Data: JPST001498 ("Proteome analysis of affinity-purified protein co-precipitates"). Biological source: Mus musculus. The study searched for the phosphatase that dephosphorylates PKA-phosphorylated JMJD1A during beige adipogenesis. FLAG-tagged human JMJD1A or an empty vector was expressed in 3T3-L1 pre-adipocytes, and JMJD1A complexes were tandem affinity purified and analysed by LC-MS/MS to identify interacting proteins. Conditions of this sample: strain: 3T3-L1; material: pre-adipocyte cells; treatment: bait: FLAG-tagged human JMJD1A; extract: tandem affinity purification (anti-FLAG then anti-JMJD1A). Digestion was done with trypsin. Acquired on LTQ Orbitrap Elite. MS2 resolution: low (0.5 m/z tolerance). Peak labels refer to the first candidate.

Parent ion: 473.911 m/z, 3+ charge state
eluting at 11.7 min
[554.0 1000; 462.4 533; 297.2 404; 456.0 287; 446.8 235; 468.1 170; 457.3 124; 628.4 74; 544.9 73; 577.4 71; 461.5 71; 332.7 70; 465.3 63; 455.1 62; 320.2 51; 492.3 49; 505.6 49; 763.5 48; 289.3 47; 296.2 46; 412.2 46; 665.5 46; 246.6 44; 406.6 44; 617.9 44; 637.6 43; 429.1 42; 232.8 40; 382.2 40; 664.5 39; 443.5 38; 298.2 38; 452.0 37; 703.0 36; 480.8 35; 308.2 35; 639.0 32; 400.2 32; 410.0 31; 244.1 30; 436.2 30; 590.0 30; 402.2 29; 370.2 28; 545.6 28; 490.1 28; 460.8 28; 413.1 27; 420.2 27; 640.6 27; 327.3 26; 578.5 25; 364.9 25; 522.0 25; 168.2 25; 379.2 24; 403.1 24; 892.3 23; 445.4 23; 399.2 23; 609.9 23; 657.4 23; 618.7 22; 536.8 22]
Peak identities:
y5: 577.4
y6: 664.5
y7: 763.5
y8^2+: 456.0
y10^2+: 554.0
b6: 657.4
y8-18^2+: 446.8
b3-17: 297.2
p-18^3+: 468.1
y5 13C: 578.5
Best match: QGQPVM(ox)VSGVHHK (high, 99%)
Mods: oxidation on M6 | Monoisotopic mass: 1418.7089 Da | Explained intensity: 47% | Protein match: Lysine-specific demethylase 3A (Kdm3a, Q6PCM1) | Residues: 972-984